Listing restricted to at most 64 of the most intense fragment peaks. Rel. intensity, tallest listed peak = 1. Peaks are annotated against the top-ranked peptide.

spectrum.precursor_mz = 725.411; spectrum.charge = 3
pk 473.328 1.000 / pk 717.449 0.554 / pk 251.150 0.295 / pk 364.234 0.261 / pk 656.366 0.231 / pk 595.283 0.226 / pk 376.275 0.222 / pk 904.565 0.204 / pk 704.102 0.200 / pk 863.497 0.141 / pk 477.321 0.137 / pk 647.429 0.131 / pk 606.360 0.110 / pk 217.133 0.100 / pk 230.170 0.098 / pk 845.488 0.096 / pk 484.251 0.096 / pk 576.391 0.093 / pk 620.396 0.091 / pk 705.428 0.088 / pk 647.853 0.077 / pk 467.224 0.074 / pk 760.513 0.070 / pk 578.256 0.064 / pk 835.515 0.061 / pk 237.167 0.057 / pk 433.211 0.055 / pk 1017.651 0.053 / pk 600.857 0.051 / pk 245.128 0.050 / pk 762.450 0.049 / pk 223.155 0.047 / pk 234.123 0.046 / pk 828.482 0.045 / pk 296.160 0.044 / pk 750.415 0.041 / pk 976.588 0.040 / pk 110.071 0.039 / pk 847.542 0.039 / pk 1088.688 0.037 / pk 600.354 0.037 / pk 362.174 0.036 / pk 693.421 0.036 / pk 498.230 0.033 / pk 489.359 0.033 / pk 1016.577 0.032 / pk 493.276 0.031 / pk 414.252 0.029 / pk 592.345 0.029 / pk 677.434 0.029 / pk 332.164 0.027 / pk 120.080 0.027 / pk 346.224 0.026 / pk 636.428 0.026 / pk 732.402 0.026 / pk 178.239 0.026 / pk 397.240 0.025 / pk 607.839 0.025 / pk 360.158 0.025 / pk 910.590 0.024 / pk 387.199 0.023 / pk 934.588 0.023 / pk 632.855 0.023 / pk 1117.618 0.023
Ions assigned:
- y1 +K(+229.16), 376.275
- y2 +P, 473.328
- y2++, 237.167
- y3 +F, 620.396
- y4 +P, 717.449
- y7 +GNQ, 1016.577
- y8 +T, 1117.618
- y9++ +P, 607.839
- y10++ +P, 656.366
- b2 +LH, 251.150
- b3 +I, 364.234
- b4 +I, 477.321
- b5 +E, 606.360
- b6 +V, 705.428
- b7 +G, 762.450
- b8 +T, 863.497
- y5-NH3, 828.482
- y10-NH3++, 647.853
- b3-H2O, 346.224
- b8-H2O, 845.488
- a2, 223.155
- a6, 677.434
- internal-PF-CO, 217.133
- internal-PF, 245.128
- internal-TPP, 296.160
- internal-PPTGN, 467.224
- internal-HIIE, 493.276
- internal-PTGNQ, 498.230
- internal-PPTGNQ, 595.283
- H immonium, 110.071
- F immonium, 120.080
- intact tag, 230.170
Proposed peptide: LHIIEVGTPPTGNQPFPK(+229.16) [0.99]
Modified residues: a TMT 6/10/11-plex tag on K18 | Molecular formula: C98[13C]4H161N24[15N]O27 | Monoisotopic mass: 2173.2098 Da | Cleavages seen: 14 of 17 | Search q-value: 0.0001 | Protein match: Clathrin heavy chain (CLTC, A0ABI7Z5T9) | Species: Felis catus | Precursor neutral mass: 2173.211 Da | Order not fixed by the main ion series: L1-H2, G12-Q14

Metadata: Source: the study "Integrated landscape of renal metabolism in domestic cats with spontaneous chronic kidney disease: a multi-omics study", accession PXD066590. Origin (species): Felis catus. Recorded for this sample: material: kidney medulla. The proteins were cleaved with trypsin. What were the spectra measured on? Orbitrap Fusion Lumos.